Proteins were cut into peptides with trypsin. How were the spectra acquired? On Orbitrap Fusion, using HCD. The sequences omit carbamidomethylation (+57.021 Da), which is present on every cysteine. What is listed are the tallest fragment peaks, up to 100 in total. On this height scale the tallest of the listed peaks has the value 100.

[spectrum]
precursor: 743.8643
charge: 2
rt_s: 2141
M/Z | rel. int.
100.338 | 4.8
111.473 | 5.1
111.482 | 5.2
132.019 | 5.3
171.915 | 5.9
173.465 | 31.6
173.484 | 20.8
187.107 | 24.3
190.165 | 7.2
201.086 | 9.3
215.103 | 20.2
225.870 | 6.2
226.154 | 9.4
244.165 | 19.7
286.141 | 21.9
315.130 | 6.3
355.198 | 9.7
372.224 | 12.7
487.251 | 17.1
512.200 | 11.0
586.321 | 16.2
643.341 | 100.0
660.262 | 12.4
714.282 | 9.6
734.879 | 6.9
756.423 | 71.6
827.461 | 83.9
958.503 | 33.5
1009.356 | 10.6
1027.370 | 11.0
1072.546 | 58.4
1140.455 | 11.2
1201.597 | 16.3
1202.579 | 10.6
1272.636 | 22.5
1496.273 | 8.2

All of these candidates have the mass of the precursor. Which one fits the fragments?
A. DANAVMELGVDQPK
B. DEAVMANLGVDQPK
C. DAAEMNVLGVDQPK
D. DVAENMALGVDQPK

Answer: D
Counting the matched b and y ions gives 6 for A, 7 for B, 6 for C and 14 for D.

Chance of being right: 0.99
Labelled peaks:
* 643.341 = y(6)+
* 827.461 = y(8)+
* 756.423 = y(7)+
* 1072.546 = y(10)+
* 958.503 = y(9)+
* 187.107 = a(2)+
* 1272.636 = y(12)+
* 286.141 = b(3)+
* 215.103 = b(2)+
* 244.165 = y(2)+
* 487.251 = y(4)+
* 1201.597 = y(11)+
* 586.321 = y(5)+
* 372.224 = y(3)+
* 660.262 = b(6)+
* 512.200 = b(5)-NH3+
* 355.198 = y(3)-NH3+
* 714.282 = b(7)-NH3+
* 226.154 = y(2)-H2O+
* 201.086 = int(AE)
* 315.130 = int(AEN)